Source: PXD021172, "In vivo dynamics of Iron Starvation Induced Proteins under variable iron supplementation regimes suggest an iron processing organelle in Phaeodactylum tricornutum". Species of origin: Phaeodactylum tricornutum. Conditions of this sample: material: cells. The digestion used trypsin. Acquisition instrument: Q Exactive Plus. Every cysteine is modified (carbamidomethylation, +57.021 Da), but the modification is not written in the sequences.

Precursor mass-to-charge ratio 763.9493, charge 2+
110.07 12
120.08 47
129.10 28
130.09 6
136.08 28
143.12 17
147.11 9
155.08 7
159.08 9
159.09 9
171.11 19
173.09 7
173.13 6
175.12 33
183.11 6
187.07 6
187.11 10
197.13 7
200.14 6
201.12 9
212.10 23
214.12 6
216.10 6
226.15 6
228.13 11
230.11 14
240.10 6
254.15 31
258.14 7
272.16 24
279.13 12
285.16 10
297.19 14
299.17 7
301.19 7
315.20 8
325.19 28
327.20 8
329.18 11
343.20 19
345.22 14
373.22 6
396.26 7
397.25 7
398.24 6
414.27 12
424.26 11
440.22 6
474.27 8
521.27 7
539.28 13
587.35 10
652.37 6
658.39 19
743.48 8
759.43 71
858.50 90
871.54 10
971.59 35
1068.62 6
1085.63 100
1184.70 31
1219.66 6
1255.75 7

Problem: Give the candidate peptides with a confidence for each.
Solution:
- LGTAVNLVTALEAVR, 0.99

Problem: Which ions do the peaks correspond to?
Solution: 175.12 -> y1; 345.22 -> y3; 474.27 -> y4; 587.35 -> y5; 658.39 -> y6; 759.43 -> y7; 858.50 -> y8; 971.59 -> y9; 1085.63 -> y10; 1184.70 -> y11; 171.11 -> b2; 272.16 -> b3; 343.20 -> b4; 254.15 -> b3-H2O; 325.19 -> b4-H2O; 424.26 -> b5-H2O; 539.28 -> b6-NH3; 143.12 -> a2; 315.20 -> a4; 155.08 -> internal TA-H2O; 159.08 -> internal GT; 173.09 -> internal TA; 173.13 -> internal VT-CO; 183.11 -> internal VT-H2O; 200.14 -> internal NL-CO; 201.12 -> internal VT; 212.10 -> internal GTA-H2O; 214.12 -> internal VN; 228.13 -> internal NL; 230.11 -> internal GTA; 285.16 -> internal AVN; 327.20 -> internal VNL; 329.18 -> internal GTAV; 398.24 -> internal AVNL

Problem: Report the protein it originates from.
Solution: Serine aminopeptidase S33 domain-containing protein (PHATRDRAFT_43352, B7FRY8), residues 256 to 270.

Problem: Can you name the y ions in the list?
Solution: y1, y3, y4, y5, y6, y7, y8, y9, y10 and y11.